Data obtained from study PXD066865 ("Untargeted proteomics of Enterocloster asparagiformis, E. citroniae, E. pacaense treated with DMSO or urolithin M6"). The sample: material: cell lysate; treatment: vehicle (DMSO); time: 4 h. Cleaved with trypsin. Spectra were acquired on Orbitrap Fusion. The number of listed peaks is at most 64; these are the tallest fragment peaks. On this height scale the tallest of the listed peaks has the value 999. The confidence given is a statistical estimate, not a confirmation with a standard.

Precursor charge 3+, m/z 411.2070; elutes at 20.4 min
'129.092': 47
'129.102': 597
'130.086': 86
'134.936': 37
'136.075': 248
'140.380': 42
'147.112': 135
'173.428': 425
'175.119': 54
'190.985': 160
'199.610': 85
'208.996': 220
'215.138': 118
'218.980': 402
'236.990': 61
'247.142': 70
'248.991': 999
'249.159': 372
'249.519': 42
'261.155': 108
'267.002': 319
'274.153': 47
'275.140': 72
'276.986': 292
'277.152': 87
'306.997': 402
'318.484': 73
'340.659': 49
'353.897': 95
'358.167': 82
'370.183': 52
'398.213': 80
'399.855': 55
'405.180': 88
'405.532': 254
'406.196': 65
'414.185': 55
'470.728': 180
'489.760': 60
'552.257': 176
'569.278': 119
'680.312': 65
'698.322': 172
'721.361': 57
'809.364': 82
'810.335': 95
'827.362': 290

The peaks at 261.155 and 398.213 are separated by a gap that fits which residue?
Observed 137.058, residue mass 137.059, matched to histidine (H).

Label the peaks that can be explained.
147.112 y1, 261.155 y3, 398.213 y4, 199.610 y4++, 569.278 y6, 698.322 y7, 827.362 y8, 414.185 y8++, 470.728 y9++, 552.257 y10++, 129.102 y1-H2O, 130.086 y1-NH3, 680.312 y7-H2O, 340.659 y7-H2O++, 810.335 y8-NH3, 405.180 y8-H2O++, 274.153 b2-H2O, 275.140 b2-NH3, 405.532 p-NH3+++, 406.196 int(YIE), 136.075 Y immonium

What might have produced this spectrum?
1. KYIEEGNHGGK - 0.99

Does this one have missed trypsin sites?
Total missed: 1 (after K1).

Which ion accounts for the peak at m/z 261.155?
The identity of the m/z 261.155 peak is y3: the last 3 residues (GGK), charge 1+.

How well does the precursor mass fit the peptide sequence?
Calculated m/z: 411.2070; error: -0.1 ppm.

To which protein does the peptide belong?
Putative K(+)-stimulated pyrophosphate-energized sodium pump (hppA, A0AA41K7M9, Enterocloster citroniae), residues 599 to 609 (shared; other genes: 1).